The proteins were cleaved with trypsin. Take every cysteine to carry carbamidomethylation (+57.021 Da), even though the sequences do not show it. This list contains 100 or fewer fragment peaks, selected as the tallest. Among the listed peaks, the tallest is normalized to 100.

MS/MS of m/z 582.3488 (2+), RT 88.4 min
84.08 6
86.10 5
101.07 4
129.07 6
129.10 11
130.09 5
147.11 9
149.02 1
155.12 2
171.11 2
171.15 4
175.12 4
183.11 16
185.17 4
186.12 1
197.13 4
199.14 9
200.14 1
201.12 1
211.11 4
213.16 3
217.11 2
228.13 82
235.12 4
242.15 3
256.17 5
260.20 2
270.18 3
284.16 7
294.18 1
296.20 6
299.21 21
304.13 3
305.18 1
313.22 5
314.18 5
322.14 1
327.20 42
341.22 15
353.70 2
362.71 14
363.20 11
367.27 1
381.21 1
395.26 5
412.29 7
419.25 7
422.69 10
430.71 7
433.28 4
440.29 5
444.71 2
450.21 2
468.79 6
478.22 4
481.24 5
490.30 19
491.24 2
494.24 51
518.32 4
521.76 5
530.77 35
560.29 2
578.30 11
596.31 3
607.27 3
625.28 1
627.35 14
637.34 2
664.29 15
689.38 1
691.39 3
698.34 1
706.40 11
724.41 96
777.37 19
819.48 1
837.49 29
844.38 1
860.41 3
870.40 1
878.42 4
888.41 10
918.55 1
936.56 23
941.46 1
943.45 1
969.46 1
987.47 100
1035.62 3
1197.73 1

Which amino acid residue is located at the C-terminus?
Lysine, symbol K.

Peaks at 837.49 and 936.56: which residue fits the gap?
Taking the difference yields 99.07, in agreement with valine (V), residue mass 99.07.

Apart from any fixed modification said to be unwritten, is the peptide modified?
No, none to report.

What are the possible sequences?
GAVVLPHGTGKK
Match probability: 99%

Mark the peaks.
84.08 is immonium K-NH3, 86.10 is immonium L/I, 101.07 is a(2), 129.07 is b(2), 129.10 is y(1)-H2O, 130.09 is y(1)-NH3, 147.11 is y(1), 171.11 is AV internal, 171.15 is VV-CO internal, 185.17 is VL-CO internal, 186.12 is GK internal, 199.14 is VV internal, 200.14 is a(3), 213.16 is VL internal, 228.13 is b(3), 235.12 is PH internal, 270.18 is AVV internal, 299.21 is a(4), 305.18 is y(6)-H2O²⁺, 314.18 is y(6)²⁺, 327.20 is b(4), 353.70 is y(7)-H2O²⁺, 362.71 is y(7)²⁺, 412.29 is a(5), 419.25 is y(8)²⁺, 433.28 is y(4), 440.29 is b(5), 450.21 is PHGTG internal, 468.79 is y(9)²⁺, 490.30 is y(5), 518.32 is y(10)²⁺, 578.30 is PHGTGK internal, 627.35 is y(6), 706.40 is y(7)-H2O, 724.41 is y(7), 819.48 is y(8)-H2O, 837.49 is y(8), 918.55 is y(9)-H2O, 936.56 is y(9), 1035.62 is y(10)

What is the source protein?
Large ribosomal subunit protein uL1 (rplA, P56029, Helicobacter pylori), residues 62 to 73.